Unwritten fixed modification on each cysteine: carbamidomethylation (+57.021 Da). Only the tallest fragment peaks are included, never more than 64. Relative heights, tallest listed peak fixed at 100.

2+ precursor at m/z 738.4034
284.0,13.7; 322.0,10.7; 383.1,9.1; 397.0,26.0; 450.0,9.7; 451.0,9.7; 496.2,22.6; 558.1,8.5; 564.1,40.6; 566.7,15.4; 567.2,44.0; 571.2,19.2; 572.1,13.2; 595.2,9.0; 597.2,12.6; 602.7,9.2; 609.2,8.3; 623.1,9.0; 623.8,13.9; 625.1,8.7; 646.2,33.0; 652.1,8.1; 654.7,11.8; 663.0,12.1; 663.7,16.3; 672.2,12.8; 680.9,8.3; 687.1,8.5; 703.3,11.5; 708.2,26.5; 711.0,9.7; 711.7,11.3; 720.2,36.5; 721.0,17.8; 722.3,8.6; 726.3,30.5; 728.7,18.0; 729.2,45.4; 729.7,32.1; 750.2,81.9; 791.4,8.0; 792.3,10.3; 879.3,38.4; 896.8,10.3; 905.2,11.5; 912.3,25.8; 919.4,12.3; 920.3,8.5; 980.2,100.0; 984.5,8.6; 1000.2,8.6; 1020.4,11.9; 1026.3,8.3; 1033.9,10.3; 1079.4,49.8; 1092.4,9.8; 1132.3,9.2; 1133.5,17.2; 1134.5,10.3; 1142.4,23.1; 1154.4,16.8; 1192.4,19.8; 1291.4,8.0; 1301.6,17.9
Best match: ALVIVTEWNQFR
ID confidence: 50%
Next best: AIVIVTEWNQFR, probability 50%
The I/L forms fit the peaks equally well.
Assignments, assuming the first: y2+ (322.0); y3+ (450.0); y4+ (564.1); y5+ (750.2); y6+ (879.3); y7+ (980.2); y8+ (1079.4); y9+ (1192.4); y10+ (1291.4); y10++ (646.2); b3+ (284.0); b4+ (397.0); b5+ (496.2); b6+ (597.2); b7+ (726.3); b8+ (912.3); b9+ (1026.3); b10+ (1154.4); b11+ (1301.6); b7-H2O+ (708.2); precursor-H2O++ (729.2)

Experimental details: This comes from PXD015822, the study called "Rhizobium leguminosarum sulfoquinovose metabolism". The material is from Rhizobium cf. leguminosarum. Recorded for this sample: material: whole cell lysate; treatment: sulfoquinovose. The peptides result from digestion with trypsin. Spectra from LTQ Orbitrap Elite, fragmentation method CID. Fragment m/z values are accurate only to about 0.5.